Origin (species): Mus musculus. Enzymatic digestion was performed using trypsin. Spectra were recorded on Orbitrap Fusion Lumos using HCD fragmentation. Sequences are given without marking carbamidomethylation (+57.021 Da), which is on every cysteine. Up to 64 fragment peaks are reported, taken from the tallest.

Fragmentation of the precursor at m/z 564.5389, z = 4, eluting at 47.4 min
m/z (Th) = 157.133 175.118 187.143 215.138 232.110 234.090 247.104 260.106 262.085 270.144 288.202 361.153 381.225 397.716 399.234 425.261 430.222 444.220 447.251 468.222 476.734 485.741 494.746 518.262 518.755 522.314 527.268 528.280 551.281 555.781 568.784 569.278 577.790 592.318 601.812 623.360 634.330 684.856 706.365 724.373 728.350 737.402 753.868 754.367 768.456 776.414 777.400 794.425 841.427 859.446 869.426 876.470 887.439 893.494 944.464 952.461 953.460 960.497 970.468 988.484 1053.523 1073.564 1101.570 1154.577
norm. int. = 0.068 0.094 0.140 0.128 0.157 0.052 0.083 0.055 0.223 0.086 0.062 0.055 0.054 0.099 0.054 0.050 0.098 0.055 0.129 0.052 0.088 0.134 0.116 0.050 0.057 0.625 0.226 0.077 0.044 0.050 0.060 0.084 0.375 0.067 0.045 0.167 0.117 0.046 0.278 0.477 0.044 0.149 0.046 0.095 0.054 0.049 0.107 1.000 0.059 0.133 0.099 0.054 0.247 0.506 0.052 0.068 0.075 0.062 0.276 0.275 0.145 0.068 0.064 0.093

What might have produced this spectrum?
EIRPGGNYTITCVGNTPHLR, 99%

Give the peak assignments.
175.118 y1; 288.202 y2; 425.261 y3; 522.314 y4; 623.360 y5; 737.402 y6; 794.425 y7; 397.716 y7++; 893.494 y8; 447.251 y8++; 1053.523 y9; 527.268 y9++; 1154.577 y10; 577.790 y10++; 634.330 y11++; 684.856 y12++; 399.234 b3; 724.373 b7; 887.439 b8; 444.220 b8++; 988.484 b9; 494.746 b9++; 1101.570 b10; 551.281 b10++; 601.812 b11++; 776.414 y7-H2O; 777.400 y7-NH3; 876.470 y8-NH3; 518.262 y9-H2O++; 518.755 y9-NH3++; 568.784 y10-H2O++; 569.278 y10-NH3++; 381.225 b3-H2O; 592.318 b6-H2O; 706.365 b7-H2O; 869.426 b8-H2O; 970.468 b9-H2O; 485.741 b9-H2O++; 215.138 a2; 859.446 a8; 232.110 CV-CO internal; 234.090 TC-CO internal; 260.106 CV internal; 262.085 TC internal; 361.153 TCV internal

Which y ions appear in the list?
y1, y2, y3, y4, y5, y6, y7, y8, y9, y10, y11 and y12.

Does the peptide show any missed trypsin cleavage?
No missed sites.